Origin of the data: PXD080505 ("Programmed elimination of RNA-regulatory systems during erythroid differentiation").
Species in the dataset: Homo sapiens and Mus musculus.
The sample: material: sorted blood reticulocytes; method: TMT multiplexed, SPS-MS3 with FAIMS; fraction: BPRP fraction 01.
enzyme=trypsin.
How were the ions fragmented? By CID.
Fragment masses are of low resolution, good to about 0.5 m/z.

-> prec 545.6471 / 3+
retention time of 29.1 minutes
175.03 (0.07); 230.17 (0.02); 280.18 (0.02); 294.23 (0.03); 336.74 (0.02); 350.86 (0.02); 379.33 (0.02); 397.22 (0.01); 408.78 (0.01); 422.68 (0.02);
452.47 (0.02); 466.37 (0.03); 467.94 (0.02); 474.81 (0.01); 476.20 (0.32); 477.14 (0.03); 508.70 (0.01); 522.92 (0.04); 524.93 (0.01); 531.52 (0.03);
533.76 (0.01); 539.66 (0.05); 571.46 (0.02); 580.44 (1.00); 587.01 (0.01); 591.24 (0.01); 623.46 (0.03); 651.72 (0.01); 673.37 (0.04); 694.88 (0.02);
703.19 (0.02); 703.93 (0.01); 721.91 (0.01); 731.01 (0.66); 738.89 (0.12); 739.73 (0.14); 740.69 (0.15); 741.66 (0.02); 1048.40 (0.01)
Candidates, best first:
* [+229.1629]-K[+229.1629]LGSSLDWDR 99%
PTMs: a TMT 6/10/11-plex tag on the N-terminus and a TMT 6/10/11-plex tag on K1
Elemental formula: C67[13C]8H121N17[15N]2O21
Monoisotopic mass: 1633.9194 Da
Error: +0.1 ppm
Bond coverage: 6 of 9
Neutral mass: 1633.919 Da
Residues whose order the peaks leave open: L2-S5
Fragment annotation: 175.03 [y1] | 294.23 [b1++] | 466.37 [b5++] | 476.20 [y3] | 477.14 [y3 isotope] | 522.92 [b6++] | 539.66 [precursor-H2O+++] | 580.44 [b7++] | 673.37 [b8++] | 731.01 [b9++] | 739.73 [b3-H2O] | 740.69 [b3-NH3] | 741.66 [b3-NH3 isotope]